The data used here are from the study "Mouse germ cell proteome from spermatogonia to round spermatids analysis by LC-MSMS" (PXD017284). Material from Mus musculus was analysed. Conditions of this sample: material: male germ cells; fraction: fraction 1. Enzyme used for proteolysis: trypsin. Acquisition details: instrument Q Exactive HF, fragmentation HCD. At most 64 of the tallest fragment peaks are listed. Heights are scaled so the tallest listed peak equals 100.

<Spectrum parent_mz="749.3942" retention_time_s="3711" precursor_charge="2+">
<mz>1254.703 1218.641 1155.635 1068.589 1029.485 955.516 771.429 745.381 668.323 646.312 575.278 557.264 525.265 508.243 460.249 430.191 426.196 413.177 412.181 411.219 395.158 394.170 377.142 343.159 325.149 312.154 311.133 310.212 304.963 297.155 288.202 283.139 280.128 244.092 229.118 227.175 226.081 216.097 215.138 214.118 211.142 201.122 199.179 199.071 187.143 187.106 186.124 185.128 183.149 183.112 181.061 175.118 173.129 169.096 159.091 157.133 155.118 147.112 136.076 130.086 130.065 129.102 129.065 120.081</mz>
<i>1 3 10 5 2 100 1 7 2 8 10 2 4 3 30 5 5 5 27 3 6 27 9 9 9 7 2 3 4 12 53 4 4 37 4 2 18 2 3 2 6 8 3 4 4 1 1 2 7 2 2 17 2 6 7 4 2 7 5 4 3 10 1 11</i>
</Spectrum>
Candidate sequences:
  ENVSIPIVAN[Deamidated]GDIR (very strong)
Molecular formula: C64H108N18O23
Theoretical neutral mass: 1496.7835 Da
Precursor mass error: -6.4 ppm
Explained intensity: 69%
Bonds covered: 10 of 13
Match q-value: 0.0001
Source protein: tRNA-dihydrouridine(20a/20b) synthase [NAD(P)+]-like (Dus4l, Q32M08)
Position in protein: 207-220
Precursor neutral mass: 1496.774 Da
Order not fixed by the main ion series: E1-N2, P6-I7, G11-D12
Interpreted peaks: 175.118 y1 | 288.202 y2 | 460.249 y4 | 575.278 y5 | 646.312 y6 | 745.381 y7 | 955.516 y9 | 1155.635 y11 | 1254.703 y12 | 244.092 b2 | 343.159 b3 | 430.191 b4 | 557.264 y5-18 | 226.081 b2-18 | 325.149 b3-18 | 412.181 b4-18 | 525.265 b5-18 | 216.097 a2 | 169.096 int VS-18 | 173.129 int SI-28 | 183.112 int SI-18 | 183.149 int IP-28 | 186.124 int NV-28 | 187.106 int VS | 201.122 int SI | 211.142 int IP | 214.118 int NV | 229.118 int DI | 310.212 int PIV